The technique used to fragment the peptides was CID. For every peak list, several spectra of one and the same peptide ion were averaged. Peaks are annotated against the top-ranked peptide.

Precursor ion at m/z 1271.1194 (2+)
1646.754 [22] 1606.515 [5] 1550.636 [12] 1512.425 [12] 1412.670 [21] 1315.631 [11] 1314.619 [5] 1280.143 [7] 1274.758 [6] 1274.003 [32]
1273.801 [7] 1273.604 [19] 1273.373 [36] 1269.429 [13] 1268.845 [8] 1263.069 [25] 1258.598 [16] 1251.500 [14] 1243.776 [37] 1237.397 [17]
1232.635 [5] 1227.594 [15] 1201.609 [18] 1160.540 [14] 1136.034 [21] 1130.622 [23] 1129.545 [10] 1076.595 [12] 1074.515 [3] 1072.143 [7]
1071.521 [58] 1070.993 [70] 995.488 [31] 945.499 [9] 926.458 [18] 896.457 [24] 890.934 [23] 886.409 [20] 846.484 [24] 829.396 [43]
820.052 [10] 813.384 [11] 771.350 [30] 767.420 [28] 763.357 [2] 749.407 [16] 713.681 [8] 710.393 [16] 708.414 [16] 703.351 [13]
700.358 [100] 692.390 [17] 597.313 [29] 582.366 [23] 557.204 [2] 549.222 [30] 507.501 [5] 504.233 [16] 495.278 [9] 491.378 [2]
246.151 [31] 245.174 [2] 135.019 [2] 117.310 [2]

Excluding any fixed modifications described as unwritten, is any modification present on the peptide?
No, there is none to report.

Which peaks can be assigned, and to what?
ion	m/z
y2	246.15
y4	504.23
y6	700.36
y7	829.40
y8	886.41
y11	1129.55
y13	1314.62
y21++	1070.99
b6	597.31
b7	710.39
b8	767.42
b9	896.46
b12	1227.59
b14	1412.67
b7-H2O	692.39
b8-H2O	749.41

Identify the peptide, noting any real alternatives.
VTAEPVIGETTEGQTAAGEPVEEAR
Probability correct: 99%
Runners-up: -